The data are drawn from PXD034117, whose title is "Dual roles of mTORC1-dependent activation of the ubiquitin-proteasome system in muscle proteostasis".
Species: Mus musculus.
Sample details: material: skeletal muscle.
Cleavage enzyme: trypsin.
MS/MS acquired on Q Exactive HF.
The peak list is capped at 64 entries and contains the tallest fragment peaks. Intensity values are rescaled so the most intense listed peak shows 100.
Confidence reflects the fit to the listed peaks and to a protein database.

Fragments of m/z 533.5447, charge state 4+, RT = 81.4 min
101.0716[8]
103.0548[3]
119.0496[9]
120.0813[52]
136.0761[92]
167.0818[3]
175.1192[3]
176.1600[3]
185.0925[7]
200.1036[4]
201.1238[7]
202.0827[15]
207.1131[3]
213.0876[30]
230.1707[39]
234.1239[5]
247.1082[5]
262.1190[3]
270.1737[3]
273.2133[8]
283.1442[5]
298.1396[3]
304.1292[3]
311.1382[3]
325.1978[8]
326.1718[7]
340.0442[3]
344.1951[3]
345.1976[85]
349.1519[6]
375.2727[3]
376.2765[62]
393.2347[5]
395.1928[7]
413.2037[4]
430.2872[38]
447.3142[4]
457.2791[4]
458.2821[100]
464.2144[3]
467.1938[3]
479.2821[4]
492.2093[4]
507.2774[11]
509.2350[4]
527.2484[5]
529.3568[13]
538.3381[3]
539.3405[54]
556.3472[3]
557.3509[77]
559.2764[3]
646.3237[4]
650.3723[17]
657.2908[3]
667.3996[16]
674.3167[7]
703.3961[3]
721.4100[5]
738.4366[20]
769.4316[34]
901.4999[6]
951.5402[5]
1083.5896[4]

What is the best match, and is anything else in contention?
  [TMT6plex]-DLVPDLSNFYAQYK[TMT6plex]	99%

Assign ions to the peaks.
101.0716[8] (imm(Q))
103.0548[3] (?)
119.0496[9] (?)
120.0813[52] (imm(F))
136.0761[92] (imm(Y))
167.0818[3] (?)
175.1192[3] (?)
176.1600[3] (?)
185.0925[7] (int(PD-CO))
200.1036[4] (int(AQ))
201.1238[7] (int(LS))
202.0827[15] (int(SN))
207.1131[3] (?)
213.0876[30] (int(PD))
230.1707[39] (whole tag)
234.1239[5] (int(NF-CO))
247.1082[5] (?)
262.1190[3] (int(NF))
270.1737[3] (y2^2)
273.2133[8] (?)
283.1442[5] (int(FY-CO))
298.1396[3] (?)
304.1292[3] (?)
311.1382[3] (int(FY))
325.1978[8] (?)
326.1718[7] (int(PDL))
340.0442[3] (?)
344.1951[3] (?)
345.1976[85] (b1)
349.1519[6] (int(SNF))
375.2727[3] (?)
376.2765[62] (y1)
393.2347[5] (?)
395.1928[7] (?)
413.2037[4] (int(PDLS))
430.2872[38] (a2)
447.3142[4] (?)
457.2791[4] (?)
458.2821[100] (b2)
464.2144[3] (?)
467.1938[3] (?)
479.2821[4] (?)
492.2093[4] (?)
507.2774[11] (?)
509.2350[4] (?)
527.2484[5] (int(PDLSN))
529.3568[13] (a3)
538.3381[3] (?)
539.3405[54] (y2)
556.3472[3] (?)
557.3509[77] (b3)
559.2764[3] (?)
646.3237[4] (?)
650.3723[17] (y3-NH3)
657.2908[3] (?)
667.3996[16] (y3)
674.3167[7] (int(PDLSNF))
703.3961[3] (?)
721.4100[5] (y4-NH3)
738.4366[20] (y4)
769.4316[34] (b5)
901.4999[6] (y5)
951.5402[5] (b7-H2O)
1083.5896[4] (b8)

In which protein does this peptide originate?
Succinate dehydrogenase [ubiquinone] iron-sulfur subunit, mitochondrial (Sdhb, Q9CQA3), residues 140 to 153.

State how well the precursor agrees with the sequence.
We calculate m/z 533.5424, so the error is +4.4 ppm.

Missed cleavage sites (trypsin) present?
Missed cleavages: none.